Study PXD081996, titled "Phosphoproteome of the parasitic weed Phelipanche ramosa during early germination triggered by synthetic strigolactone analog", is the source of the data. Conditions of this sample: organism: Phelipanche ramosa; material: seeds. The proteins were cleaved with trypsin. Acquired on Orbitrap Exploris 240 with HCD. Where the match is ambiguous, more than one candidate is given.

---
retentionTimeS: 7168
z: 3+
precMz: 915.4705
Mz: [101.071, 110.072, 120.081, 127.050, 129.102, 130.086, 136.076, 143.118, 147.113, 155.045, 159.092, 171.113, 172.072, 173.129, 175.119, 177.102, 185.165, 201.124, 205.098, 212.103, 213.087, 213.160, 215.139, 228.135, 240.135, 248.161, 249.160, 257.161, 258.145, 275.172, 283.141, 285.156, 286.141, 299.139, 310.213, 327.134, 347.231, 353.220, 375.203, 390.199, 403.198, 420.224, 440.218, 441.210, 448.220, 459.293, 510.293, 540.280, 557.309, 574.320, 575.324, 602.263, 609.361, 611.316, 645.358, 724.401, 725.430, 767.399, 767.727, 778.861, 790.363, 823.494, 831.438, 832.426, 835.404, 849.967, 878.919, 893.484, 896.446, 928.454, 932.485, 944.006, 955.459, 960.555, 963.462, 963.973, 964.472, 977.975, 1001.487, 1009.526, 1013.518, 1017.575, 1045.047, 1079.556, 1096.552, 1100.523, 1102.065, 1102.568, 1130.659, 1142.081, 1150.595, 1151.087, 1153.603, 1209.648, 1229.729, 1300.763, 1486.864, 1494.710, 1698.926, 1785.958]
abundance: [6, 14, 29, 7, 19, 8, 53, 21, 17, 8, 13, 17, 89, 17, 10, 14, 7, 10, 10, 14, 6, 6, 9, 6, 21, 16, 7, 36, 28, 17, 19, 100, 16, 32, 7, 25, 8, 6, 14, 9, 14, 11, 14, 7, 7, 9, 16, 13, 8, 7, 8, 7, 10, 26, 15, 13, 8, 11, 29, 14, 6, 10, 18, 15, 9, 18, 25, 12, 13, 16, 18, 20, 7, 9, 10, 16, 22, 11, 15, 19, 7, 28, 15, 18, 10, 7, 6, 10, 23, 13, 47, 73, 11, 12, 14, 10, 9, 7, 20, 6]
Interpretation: YYLLTNRPEVSDTLFTWADLQAK
Certainty: very likely, 90%
Also possible: YYLLTNRPEVSDTLFTWADLAQK [long shot, 10%]
These differ by one swap of neighbours.
Molecular formula: C127H190N30O38
Error: +1.4 ppm
Intensity explained: 24%
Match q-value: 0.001
Precursor neutral mass: 2743.390 Da
Order not fixed by the main ion series: T5-E9, V10-L14, L20-A22
Peaks accounted for, taking the likeliest candidate:
101.071  Imm-Q
120.081  Imm-F
129.102  y1-18
130.086  y1-17
136.076  Imm-Y
147.113  y1
159.092  Imm-W
201.124  y2-17
299.139  a2
327.134  b2
440.218  b3
459.293  y4
540.280  y9(2+)
574.320  y5
645.358  y6
831.438  y7
932.485  y8
1079.556  y9
1096.552  y19(2+)
1150.595  b9
1209.648  y21(2+)